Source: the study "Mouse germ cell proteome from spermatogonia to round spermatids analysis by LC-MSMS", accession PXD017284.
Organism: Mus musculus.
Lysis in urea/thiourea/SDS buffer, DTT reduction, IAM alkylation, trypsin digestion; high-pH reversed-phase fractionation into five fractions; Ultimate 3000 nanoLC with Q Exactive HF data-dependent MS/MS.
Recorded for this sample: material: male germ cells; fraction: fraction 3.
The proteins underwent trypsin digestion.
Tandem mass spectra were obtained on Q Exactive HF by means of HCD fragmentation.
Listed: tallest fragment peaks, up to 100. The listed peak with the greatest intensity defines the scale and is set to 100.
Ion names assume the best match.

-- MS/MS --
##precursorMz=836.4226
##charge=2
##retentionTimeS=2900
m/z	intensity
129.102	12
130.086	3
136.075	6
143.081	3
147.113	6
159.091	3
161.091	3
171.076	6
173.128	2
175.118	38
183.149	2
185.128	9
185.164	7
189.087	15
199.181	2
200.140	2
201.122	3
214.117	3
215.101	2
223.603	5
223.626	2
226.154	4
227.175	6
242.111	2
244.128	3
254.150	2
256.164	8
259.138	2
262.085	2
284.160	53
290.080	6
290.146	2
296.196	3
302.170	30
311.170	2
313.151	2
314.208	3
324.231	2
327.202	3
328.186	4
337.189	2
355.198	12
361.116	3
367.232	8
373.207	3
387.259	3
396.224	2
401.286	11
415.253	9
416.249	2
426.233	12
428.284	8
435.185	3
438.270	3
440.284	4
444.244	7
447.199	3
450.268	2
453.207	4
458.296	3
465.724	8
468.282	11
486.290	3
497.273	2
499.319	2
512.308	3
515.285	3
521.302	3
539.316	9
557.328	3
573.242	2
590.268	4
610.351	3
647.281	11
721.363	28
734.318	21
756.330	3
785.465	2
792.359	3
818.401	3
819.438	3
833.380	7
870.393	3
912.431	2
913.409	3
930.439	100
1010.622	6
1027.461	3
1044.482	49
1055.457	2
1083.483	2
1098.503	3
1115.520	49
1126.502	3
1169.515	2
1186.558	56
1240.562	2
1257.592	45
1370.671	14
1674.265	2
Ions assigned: 175.118 is y1 +R; 290.146 is y2 +D; 453.207 is y3 +Y; 590.268 is y4 +H; 647.281 is y5 +G; 734.318 is y6 +S; 833.380 is y7 +V; 930.439 is y8 +P; 465.724 is y8++; 1044.482 is y9 +N; 1115.520 is y10 +A; 1186.558 is y11 +A; 1257.592 is y12 +A; 1370.671 is y13 +L; 189.087 is b2 +TS; 302.170 is b3 +I; 415.253 is b4 +L; 486.290 is b5 +A; 557.328 is b6 +A; 573.242 is y4-NH3; 912.431 is y8-H2O; 913.409 is y8-NH3; 1027.461 is y9-NH3; 1240.562 is y12-NH3; 171.076 is b2-H2O; 284.160 is b3-H2O; 468.282 is b5-H2O; 539.316 is b6-H2O; 610.351 is b7-H2O; 161.091 is a2; 387.259 is a4; 458.296 is a5; 143.081 is AA internal; 173.128 is SI-CO internal; 185.128 is LA internal; 199.181 is IL-CO internal; 201.122 is SI internal; 214.117 is AAA internal; 227.175 is IL internal; 244.128 is VSG internal; 256.164 is LAA internal; 296.196 is SIL-H2O internal; 311.170 is NPV internal; 314.208 is SIL internal; 327.202 is LAAA internal; 136.075 is Imm-Y
Rank 1: TSILAAANPVSGHYDR
Match probability: 99%
Close rivals: nothing close
Modified residues: none | Theoretical neutral mass: 1670.8376 Da | Precursor mass error: -4.2 ppm | Share of listed intensity explained: 73% | Backbone bonds with an ion: 14 of 15 | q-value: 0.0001 | Residues whose order the peaks leave open: T1-S2